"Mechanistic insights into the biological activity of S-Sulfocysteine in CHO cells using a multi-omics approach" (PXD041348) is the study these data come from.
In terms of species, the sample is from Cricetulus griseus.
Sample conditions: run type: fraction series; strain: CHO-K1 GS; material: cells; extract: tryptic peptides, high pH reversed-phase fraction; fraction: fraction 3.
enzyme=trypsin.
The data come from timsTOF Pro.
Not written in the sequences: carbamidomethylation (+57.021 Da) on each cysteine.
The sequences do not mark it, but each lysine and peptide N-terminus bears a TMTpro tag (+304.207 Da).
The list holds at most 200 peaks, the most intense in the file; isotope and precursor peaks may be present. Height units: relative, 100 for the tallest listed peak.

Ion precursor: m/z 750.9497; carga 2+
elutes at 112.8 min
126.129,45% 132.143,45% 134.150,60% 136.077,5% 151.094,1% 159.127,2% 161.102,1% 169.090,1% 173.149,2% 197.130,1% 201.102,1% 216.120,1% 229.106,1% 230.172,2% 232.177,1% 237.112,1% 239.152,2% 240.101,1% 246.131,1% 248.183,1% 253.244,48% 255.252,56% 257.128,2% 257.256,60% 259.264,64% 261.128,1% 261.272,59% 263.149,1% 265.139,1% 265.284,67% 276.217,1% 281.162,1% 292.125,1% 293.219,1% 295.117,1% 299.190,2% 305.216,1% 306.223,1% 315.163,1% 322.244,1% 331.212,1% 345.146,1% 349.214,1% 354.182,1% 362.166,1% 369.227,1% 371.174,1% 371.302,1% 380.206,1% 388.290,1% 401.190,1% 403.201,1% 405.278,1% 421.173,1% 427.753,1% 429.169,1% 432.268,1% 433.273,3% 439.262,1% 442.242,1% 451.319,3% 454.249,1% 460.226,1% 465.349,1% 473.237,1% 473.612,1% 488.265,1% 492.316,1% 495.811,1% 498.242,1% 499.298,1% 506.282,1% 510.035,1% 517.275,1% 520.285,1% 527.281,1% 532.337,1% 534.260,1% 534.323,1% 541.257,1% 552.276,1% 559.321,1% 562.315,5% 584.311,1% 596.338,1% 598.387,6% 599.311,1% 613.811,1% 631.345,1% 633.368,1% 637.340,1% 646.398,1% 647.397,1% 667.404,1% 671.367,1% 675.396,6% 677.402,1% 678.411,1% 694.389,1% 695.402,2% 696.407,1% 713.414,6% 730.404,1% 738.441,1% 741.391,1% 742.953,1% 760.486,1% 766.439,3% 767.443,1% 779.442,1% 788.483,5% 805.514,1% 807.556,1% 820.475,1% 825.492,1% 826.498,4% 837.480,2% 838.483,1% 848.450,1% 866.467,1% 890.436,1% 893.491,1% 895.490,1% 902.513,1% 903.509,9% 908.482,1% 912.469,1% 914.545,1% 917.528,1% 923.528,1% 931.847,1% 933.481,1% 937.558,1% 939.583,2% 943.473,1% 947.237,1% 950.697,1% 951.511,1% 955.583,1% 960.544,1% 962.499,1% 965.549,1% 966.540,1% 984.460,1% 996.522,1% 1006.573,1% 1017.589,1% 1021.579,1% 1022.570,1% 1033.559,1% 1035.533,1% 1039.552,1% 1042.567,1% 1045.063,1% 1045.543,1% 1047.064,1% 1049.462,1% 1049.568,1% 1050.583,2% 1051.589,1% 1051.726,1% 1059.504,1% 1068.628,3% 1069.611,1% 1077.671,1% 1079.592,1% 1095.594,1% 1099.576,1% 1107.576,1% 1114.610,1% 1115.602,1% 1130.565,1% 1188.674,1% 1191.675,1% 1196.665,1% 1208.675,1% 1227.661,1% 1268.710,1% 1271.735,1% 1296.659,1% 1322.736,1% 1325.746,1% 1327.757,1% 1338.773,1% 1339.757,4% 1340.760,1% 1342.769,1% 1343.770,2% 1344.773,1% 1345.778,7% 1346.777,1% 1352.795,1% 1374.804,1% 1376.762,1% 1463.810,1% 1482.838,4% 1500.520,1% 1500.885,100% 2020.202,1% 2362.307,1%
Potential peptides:
1) QELLDFK: 60%
2) QELIDFK: 30%
Mass alone cannot separate the I and L versions.
Measured neutral mass: 1499.885 Da
Marked peaks (top candidate):
ion	m/z
y1	451.319
y2	598.387
y3	713.414
y4	826.498
y5	939.583
y6	1068.628
b1	433.273
b2	562.315
b3	675.396
b4	788.483
b5	903.509
b6	1050.583
y3-H2O	695.402
b6-NH3	1033.559
a1	405.278
a2	534.323
a4	760.486
p	1500.885
intact tag	305.216
tag reporter	126.129
tag reporter	132.143
tag reporter	134.150
y3-H2O isotope	696.407
b6 isotope	1051.589